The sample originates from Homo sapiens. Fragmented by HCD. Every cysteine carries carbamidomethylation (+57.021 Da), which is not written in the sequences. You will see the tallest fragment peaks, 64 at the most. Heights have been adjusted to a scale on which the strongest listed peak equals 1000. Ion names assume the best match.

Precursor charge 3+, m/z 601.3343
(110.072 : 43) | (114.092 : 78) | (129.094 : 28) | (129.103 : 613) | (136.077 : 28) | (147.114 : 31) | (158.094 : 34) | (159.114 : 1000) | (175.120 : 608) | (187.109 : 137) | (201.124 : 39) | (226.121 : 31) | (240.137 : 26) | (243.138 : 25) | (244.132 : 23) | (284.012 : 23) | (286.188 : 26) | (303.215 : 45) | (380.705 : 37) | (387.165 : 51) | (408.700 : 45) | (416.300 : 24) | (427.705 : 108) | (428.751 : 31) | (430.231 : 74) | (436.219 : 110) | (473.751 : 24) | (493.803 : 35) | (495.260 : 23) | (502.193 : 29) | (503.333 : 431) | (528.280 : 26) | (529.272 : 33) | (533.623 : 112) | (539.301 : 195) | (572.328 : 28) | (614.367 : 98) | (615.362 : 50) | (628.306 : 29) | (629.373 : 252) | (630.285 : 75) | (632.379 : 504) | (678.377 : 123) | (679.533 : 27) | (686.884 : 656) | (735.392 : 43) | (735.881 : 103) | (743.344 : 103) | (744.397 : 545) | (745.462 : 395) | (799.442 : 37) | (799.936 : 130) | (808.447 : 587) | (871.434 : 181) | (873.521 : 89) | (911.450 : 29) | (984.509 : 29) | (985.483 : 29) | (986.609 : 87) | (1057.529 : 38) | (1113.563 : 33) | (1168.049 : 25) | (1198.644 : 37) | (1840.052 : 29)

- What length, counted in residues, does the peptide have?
  The peptide has 15 residues.

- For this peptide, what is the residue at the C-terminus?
  R, arginine.

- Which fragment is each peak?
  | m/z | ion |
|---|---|
| 175.120 | y1 |
| 303.215 | y2 |
| 416.300 | y3 |
| 503.333 | y4 |
| 632.379 | y5 |
| 745.462 | y6 |
| 873.521 | y7 |
| 986.609 | y8 |
| 493.803 | y8^2 |
| 629.373 | y10^2 |
| 686.884 | y11^2 |
| 744.397 | y12^2 |
| 808.447 | y13^2 |
| 539.301 | y13^3 |
| 187.109 | b2 |
| 430.231 | b4 |
| 408.700 | b7^2 |
| 1057.529 | b9 |
| 529.272 | b9^2 |
| 158.094 | y1-NH3 |
| 286.188 | y2-NH3 |
| 614.367 | y5-H2O |
| 428.751 | y7-NH3^2 |
| 678.377 | y11-NH3^2 |
| 735.392 | y12-H2O^2 |
| 735.881 | y12-NH3^2 |
| 799.442 | y13-H2O^2 |
| 799.936 | y13-NH3^2 |
| 159.114 | a2 |
| 201.124 | int SL |
| 244.132 | int KD |
| 387.165 | int DDR |
| 502.193 | int DDRD |

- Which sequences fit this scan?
  #1 SVKDDRDLQIESLKR: high, 99%